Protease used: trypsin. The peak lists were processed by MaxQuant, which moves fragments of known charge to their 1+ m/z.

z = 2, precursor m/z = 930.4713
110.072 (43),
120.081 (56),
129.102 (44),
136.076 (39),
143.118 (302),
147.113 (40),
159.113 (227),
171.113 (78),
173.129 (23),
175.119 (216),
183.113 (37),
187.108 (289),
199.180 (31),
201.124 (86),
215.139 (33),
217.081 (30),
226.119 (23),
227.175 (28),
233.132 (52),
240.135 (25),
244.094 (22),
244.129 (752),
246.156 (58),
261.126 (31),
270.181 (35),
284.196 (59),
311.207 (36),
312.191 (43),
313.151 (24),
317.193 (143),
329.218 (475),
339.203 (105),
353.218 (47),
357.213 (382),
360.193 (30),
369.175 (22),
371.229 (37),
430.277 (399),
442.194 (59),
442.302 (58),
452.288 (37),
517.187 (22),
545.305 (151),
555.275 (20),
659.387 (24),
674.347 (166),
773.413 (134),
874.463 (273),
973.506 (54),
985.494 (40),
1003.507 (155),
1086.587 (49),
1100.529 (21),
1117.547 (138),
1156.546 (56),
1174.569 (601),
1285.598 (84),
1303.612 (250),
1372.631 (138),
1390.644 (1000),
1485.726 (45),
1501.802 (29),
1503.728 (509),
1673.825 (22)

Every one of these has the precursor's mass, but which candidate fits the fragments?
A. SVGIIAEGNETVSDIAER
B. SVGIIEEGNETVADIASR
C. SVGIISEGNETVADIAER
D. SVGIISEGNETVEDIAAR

D
Compare the matched b and y ions: 8 for A, 7 for B, 15 for C and 18 for D.

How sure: high, 99%
Identified fragments:
  1390.644 y13
  244.129 b3
  1174.569 y11
  1503.728 y14
  329.218 a4
  430.277 y4
  357.213 b4
  143.118 internal-GI-CO
  187.108 b2
  874.463 y8
  1303.612 y12
  159.113 a2
  175.119 y1
  674.347 y6
  1003.507 y9
  545.305 y5
  317.193 y3
  1117.547 y10
  1372.631 y13-H2O
  773.413 y7
  339.203 b4-H2O
  201.124 internal-IS
  1285.598 y12-H2O
  171.113 internal-GI
  284.196 internal-GII
  246.156 y2
  1485.726 y14-H2O
  985.494 y9-H2O
  183.113 internal-IS-H2O
  371.229 internal-GIIS
  452.288 b5-H2O
  270.181 internal-VGI
  199.180 internal-II-CO
  217.081 internal-SE
  227.175 internal-II
  173.129 internal-IS-CO
  226.119 b3-H2O
  1673.825 y16
  244.094 internal-NE
  1100.529 y10-NH3